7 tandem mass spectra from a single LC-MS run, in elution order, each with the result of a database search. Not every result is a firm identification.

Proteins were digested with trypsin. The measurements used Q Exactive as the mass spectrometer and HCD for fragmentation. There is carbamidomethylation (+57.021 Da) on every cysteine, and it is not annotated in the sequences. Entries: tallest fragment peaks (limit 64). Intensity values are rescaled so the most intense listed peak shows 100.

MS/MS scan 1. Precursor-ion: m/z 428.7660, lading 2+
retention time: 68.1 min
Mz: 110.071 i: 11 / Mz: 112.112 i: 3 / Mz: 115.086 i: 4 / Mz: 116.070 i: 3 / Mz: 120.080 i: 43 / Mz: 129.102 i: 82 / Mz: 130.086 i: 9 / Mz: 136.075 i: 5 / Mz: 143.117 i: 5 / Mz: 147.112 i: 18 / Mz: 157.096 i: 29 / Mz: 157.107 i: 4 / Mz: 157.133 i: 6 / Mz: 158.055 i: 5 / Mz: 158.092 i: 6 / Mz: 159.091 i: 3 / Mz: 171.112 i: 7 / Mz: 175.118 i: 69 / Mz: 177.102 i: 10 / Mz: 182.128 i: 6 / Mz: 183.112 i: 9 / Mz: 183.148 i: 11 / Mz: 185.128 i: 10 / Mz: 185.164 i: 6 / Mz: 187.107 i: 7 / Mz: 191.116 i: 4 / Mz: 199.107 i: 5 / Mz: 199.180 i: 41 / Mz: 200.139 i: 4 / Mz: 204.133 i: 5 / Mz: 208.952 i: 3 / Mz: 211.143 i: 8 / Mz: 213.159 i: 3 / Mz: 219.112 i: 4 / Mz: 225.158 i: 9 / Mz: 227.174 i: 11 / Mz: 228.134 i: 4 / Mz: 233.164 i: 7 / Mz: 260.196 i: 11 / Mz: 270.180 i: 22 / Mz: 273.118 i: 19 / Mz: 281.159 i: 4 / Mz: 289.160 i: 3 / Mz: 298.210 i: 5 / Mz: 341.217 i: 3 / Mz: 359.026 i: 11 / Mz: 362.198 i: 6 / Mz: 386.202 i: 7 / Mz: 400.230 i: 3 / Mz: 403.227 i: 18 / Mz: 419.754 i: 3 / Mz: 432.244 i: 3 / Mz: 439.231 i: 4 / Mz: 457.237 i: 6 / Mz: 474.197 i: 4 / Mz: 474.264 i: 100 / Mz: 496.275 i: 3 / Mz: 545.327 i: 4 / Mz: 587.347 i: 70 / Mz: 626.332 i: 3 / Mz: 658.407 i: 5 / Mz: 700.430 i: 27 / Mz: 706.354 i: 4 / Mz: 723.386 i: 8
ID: GVIIALDR
Match confidence: likely, 80%
Fragment ions: {"129.10": "a(2)", "157.10": "b(2)", "157.11": "y(1)-H2O", "157.13": "internal IA-CO", "158.09": "y(1)-NH3", "175.12": "y(1)", "185.13": "internal IA", "185.16": "internal VI-CO", "199.18": "internal II-CO", "213.16": "internal VI", "227.17": "internal II", "270.18": "b(3)", "273.12": "y(2)-NH3", "298.21": "internal IIA", "386.20": "y(3)-NH3", "403.23": "y(3)", "457.24": "y(4)-NH3", "474.26": "y(4)", "587.35": "y(5)", "700.43": "y(6)"}

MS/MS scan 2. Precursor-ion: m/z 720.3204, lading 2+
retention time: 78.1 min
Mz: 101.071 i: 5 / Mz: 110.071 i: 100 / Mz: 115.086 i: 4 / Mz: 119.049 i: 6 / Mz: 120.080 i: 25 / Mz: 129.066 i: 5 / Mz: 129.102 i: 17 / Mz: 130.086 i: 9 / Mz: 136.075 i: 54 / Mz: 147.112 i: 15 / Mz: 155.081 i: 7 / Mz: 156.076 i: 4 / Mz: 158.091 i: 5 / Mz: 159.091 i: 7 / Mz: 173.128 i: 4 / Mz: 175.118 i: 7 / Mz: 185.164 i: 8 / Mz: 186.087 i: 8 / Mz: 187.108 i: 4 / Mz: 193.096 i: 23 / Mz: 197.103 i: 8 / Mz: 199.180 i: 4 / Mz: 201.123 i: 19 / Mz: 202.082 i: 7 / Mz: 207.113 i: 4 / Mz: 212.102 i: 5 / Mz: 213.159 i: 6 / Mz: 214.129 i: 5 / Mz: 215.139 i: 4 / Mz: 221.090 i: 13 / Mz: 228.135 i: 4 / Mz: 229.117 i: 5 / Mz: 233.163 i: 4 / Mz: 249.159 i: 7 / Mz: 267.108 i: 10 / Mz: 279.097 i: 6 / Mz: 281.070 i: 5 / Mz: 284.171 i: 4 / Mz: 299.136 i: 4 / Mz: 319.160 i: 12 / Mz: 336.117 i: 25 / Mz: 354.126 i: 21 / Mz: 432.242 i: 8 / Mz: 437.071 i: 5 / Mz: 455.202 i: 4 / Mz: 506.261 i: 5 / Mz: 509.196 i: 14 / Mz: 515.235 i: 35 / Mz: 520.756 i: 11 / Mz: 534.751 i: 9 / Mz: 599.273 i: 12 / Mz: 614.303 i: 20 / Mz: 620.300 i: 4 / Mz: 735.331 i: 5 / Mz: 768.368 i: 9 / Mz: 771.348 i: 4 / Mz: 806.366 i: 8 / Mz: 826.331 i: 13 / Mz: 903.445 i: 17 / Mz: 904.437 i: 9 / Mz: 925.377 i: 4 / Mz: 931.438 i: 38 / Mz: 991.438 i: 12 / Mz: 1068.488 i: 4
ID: GYDIGQADGMIGDK
Match confidence: very likely, 90%
Residues whose order the peaks leave open: G1-Y2, G5-Q6, G9-M10, G12-D13
Fragment ions: {"101.07": "immonium Q", "129.10": "y(1)-H2O", "130.09": "y(1)-NH3", "136.08": "immonium Y", "147.11": "y(1)", "193.10": "a(2)", "221.09": "b(2)", "319.16": "y(3)", "336.12": "b(3)", "432.24": "y(4)", "620.30": "y(6)", "735.33": "y(7)", "806.37": "y(8)", "991.44": "y(10)"}

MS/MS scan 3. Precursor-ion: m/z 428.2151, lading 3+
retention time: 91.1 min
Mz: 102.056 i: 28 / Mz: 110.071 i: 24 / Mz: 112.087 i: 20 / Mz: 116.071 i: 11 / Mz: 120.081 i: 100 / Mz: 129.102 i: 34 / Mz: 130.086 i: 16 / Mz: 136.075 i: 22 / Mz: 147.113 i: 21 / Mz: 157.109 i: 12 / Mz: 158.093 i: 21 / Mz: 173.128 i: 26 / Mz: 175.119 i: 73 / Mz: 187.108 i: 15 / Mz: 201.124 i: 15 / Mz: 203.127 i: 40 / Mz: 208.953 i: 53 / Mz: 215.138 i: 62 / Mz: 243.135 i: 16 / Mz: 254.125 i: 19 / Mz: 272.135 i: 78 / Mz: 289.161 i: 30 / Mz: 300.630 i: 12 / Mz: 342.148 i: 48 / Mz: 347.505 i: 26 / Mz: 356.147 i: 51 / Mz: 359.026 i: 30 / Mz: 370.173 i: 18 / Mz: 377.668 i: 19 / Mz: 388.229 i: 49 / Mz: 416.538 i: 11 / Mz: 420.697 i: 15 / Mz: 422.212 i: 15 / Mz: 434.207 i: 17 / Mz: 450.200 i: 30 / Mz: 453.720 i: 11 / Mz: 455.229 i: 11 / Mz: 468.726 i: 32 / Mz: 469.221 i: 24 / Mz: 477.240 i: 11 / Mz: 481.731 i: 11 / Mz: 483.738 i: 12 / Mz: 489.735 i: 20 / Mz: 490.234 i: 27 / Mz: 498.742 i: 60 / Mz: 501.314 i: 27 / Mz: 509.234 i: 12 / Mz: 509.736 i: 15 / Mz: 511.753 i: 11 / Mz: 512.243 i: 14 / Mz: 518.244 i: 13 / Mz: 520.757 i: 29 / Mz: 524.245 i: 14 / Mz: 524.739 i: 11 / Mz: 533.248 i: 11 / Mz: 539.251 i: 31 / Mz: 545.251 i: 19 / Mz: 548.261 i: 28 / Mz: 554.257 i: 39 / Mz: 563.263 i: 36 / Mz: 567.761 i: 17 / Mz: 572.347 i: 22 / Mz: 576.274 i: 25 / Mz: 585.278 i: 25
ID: LEMFQSSLEAK
Match confidence: long shot, 30%
Fragment ions: {"102.06": "immonium E", "120.08": "immonium F", "129.10": "y(1)-H2O", "130.09": "y(1)-NH3", "147.11": "y(1)", "201.12": "y(2)-NH3", "215.14": "a(2)", "243.14": "b(2)", "347.51": "y(9)³⁺", "422.21": "p-H2O³⁺", "450.20": "internal FQSS", "511.75": "y(9)-H2O²⁺", "512.24": "y(9)-NH3²⁺", "520.76": "y(9)²⁺", "576.27": "y(10)-H2O²⁺", "585.28": "y(10)²⁺"}

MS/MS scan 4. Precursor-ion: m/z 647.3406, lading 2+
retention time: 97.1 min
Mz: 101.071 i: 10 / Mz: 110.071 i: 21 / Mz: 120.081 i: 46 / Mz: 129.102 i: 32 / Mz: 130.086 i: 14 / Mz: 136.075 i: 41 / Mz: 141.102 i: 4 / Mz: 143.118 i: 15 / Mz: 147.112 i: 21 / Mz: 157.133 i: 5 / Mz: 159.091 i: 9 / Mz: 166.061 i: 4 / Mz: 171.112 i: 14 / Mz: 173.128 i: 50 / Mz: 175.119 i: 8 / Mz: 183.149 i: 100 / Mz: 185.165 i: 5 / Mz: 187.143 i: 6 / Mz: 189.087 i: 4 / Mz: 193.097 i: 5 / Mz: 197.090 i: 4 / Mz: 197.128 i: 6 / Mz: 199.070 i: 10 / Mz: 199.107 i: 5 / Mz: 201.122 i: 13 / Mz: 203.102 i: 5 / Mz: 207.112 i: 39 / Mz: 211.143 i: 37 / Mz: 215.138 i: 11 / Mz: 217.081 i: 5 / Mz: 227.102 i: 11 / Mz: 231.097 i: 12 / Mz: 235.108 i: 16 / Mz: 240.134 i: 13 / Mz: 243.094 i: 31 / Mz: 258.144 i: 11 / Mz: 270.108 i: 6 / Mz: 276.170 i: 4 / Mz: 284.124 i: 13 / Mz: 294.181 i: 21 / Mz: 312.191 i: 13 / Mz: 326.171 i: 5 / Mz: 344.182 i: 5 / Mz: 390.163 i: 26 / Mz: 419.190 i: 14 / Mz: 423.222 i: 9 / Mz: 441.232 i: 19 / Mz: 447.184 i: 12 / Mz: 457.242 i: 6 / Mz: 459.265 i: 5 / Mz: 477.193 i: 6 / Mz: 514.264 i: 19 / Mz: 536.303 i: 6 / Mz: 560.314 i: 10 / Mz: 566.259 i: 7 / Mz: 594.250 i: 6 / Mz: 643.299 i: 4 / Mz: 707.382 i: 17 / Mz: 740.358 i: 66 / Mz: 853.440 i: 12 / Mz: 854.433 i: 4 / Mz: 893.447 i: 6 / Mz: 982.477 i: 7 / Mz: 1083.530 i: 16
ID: no confident match

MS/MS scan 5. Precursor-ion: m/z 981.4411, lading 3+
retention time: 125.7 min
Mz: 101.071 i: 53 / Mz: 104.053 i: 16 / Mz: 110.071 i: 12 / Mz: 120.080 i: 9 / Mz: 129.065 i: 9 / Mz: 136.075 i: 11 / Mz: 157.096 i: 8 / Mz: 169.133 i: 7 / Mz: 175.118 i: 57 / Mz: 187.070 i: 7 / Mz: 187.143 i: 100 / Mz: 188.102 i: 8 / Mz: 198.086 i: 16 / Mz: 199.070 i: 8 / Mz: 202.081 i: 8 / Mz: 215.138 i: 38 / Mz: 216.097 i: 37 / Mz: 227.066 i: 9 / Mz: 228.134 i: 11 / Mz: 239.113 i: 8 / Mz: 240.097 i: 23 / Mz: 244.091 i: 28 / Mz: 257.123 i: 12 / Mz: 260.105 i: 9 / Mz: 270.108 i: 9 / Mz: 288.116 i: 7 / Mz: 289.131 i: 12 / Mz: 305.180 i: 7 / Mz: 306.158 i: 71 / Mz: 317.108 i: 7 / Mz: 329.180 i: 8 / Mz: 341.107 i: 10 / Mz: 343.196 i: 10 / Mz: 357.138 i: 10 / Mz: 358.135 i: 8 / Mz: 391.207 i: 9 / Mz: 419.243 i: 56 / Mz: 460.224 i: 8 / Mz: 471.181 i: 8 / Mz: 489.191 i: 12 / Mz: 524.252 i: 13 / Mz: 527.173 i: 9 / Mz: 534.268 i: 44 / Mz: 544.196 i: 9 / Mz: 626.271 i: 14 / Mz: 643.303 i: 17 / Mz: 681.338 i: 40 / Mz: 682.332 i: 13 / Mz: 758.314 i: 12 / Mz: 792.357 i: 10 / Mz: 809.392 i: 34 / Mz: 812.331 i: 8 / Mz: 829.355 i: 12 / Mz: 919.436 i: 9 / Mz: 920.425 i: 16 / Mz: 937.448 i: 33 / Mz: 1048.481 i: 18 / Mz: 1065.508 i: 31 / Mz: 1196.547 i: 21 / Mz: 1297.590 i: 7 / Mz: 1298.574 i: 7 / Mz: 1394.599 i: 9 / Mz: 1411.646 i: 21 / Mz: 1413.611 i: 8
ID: TPQDNSDATNSDATINTMQQQFDIMR
Match confidence: very likely, 90%
Residues whose order the peaks leave open: T1-I15
Fragment ions: {"101.07": "immonium Q", "104.05": "immonium M", "120.08": "immonium F", "175.12": "y(1)", "187.07": "internal DA", "187.14": "internal TI-CO", "188.10": "internal TN-CO", "198.09": "internal TN-H2O", "202.08": "internal NS", "215.14": "internal TI", "216.10": "internal TN", "228.13": "internal IN", "244.09": "internal QD", "257.12": "internal QQ", "260.11": "internal MQ", "270.11": "internal DAT-H2O", "288.12": "internal DAT", "289.13": "y(2)-NH3", "306.16": "y(2)", "317.11": "internal DNS", "329.18": "internal TIN", "358.14": "internal QDN", "419.24": "y(3)", "460.22": "y(7)-H2O²⁺", "524.25": "y(8)-H2O²⁺", "534.27": "y(4)", "681.34": "y(5)", "792.36": "y(6)-NH3", "809.39": "y(6)", "919.44": "y(7)-H2O", "920.43": "y(7)-NH3", "937.45": "y(7)", "1048.48": "y(8)-NH3", "1065.51": "y(8)", "1196.55": "y(9)", "1297.59": "y(10)", "1394.60": "y(11)-NH3", "1411.65": "y(11)"}

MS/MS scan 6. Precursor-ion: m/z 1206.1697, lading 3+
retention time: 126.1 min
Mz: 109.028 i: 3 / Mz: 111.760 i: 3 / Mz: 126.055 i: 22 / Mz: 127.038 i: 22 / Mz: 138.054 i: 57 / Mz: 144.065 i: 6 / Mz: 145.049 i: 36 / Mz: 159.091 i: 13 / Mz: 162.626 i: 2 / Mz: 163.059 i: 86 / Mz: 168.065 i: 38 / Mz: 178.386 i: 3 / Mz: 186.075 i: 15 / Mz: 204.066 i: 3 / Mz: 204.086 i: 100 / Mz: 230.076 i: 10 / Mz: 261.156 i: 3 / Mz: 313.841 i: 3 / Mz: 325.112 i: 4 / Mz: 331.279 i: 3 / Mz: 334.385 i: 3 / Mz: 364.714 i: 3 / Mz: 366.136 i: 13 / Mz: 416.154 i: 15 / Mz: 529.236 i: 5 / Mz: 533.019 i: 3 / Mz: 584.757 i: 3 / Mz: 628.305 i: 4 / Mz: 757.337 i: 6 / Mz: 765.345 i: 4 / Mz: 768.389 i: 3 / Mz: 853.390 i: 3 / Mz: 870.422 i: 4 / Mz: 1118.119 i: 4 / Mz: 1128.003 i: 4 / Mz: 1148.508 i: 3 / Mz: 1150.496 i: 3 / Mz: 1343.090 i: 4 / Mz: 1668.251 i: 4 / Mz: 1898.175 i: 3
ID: unknown

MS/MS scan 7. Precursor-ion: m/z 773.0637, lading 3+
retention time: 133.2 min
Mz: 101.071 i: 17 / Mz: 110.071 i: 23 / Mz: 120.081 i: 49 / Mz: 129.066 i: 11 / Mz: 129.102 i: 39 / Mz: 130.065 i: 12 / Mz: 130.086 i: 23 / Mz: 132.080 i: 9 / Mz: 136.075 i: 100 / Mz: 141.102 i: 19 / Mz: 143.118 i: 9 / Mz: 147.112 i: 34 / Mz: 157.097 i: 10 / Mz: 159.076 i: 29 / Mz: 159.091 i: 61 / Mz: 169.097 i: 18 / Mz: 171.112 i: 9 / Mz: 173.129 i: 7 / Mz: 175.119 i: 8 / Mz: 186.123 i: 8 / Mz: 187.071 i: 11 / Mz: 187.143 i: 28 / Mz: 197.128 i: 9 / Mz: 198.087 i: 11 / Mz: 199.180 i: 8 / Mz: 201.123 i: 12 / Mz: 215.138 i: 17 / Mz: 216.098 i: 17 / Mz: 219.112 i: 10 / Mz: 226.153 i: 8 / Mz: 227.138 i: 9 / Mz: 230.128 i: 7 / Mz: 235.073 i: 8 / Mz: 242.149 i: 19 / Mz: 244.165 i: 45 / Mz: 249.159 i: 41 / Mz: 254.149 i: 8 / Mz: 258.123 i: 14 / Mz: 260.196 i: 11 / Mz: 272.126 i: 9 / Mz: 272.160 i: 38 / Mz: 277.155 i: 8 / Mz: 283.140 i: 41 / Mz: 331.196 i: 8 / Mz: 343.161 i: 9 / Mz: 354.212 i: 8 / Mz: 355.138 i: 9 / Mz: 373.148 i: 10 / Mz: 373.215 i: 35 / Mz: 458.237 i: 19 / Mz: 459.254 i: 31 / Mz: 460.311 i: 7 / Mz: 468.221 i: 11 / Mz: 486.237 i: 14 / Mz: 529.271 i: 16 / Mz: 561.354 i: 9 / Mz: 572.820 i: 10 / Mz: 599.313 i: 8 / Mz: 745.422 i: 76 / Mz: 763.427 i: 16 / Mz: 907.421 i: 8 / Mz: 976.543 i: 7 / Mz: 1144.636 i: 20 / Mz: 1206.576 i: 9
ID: not identified